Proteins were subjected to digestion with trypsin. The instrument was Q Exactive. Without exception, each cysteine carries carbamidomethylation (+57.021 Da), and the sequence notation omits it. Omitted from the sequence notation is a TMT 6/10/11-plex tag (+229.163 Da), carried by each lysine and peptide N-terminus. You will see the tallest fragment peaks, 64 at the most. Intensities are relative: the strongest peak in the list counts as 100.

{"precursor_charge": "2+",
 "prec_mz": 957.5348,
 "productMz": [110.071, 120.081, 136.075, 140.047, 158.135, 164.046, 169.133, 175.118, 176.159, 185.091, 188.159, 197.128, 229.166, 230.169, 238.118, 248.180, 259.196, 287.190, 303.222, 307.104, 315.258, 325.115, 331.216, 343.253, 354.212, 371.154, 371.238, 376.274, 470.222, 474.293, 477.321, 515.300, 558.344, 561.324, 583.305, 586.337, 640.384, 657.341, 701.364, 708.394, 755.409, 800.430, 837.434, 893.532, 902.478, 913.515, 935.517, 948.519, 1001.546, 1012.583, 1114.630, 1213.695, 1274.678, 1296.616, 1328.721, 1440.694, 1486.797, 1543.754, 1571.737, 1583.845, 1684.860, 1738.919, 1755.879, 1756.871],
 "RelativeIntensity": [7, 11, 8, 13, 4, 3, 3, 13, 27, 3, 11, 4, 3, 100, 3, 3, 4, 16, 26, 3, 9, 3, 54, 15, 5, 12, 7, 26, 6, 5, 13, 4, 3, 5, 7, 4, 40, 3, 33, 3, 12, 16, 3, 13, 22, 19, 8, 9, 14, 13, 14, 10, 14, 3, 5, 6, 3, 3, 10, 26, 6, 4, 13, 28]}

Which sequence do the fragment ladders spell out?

Charge 2+ and m/z 957.5348 put the neutral mass of the precursor at 1913.055 Da.

y series from the C-terminal end, starting value H2O + H+ (19.018):
y1 376.274: +357.256 = K(+229.16)
y2 477.321: +101.047 = T
y3 640.384: +163.063 = Y
y4 755.409: +115.025 = D
y5 902.478: +147.069 = F
y6 1001.546: +99.068 = V
y7 1114.630: +113.084 = L/I
y8 1213.695: +99.065 = V
y9 1328.721: +115.026 = D
y11 1486.797: +158.076 = a gap that could be A + S, or G + T
y12 1583.845: +97.048 = P
Taking the last y ion from MH+ leaves 330.22 = T with the terminal +229.16

The b ladder begins at 1.007 (a proton) and is read from the N-terminus:
b1 331.216: +330.209 = T with the terminal +229.16
b3 515.300: +184.084 = a gap that could be P + S
b4 586.337: +71.037 = A
b5 701.364: +115.027 = D
b6 800.430: +99.066 = V
b7 913.515: +113.085 = L/I
b8 1012.583: +99.068 = V
b10 1274.678: +262.095 = a gap that could be D + F, or M + M
The last b ion falls 621.37 short of MH+ minus water, which corresponds to a stretch that the mass alone does not identify

Given the precursor mass, the b ion at 515.300 and the y ion at 1486.797 break bonds that are 87.03 apart: S

The matched peptide is TPSADVLVFDYTK, calculated mass 1913.055 Da. The ladders do not distinguish L from I.

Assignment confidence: 0.99
Matched peaks: 120.08 is imm. F; 136.08 is imm. Y; 185.09 is PS internal; 230.17 is cleaved tag; 303.22 is a1; 331.22 is b1; 371.15 is PSAD internal; 376.27 is y1; 470.22 is PSADV internal; 477.32 is y2; 515.30 is b3; 558.34 is a4; 583.31 is PSADVL internal; 586.34 is b4; 640.38 is y3; 701.36 is b5; 755.41 is y4; 800.43 is b6; 902.48 is y5; 913.52 is b7; 948.52 is precursor-H2O++; 1001.55 is y6; 1012.58 is b8; 1114.63 is y7; 1213.70 is y8; 1274.68 is b10; 1328.72 is y9; 1486.80 is y11; 1583.85 is y12